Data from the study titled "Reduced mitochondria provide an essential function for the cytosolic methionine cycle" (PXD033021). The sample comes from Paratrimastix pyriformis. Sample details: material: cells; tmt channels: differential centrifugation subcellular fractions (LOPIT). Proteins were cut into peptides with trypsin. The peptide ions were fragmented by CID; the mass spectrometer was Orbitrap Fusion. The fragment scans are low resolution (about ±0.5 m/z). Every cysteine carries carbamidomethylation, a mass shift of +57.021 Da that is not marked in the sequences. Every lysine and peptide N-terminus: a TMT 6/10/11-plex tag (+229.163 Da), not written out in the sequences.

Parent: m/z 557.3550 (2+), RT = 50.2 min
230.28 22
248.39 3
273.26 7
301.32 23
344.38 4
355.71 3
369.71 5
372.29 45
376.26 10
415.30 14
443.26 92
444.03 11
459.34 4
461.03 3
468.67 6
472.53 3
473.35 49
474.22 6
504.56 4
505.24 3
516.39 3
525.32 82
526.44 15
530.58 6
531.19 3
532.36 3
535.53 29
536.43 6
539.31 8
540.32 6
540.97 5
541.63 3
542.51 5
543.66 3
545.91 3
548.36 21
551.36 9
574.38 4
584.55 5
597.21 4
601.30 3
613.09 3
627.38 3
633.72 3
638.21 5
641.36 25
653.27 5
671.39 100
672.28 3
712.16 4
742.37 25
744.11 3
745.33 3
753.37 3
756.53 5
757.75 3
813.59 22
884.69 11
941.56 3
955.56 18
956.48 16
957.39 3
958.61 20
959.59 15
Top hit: AAAPTPK (0.99)
Matched intensity: 53% | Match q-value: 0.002 | Neutral mass: 1112.695 Da | Residues whose order the peaks leave open: none
Fragment assignments:
  273.26 a1
  301.32 b1
  372.29 b2
  376.26 y1
  415.30 a3
  443.26 b3
  473.35 y2
  474.22 y2 M+1
  548.36 precursor-18^2
  574.38 y3
  641.36 b5
  671.39 y4
  672.28 y4 M+1
  742.37 y5
  813.59 y6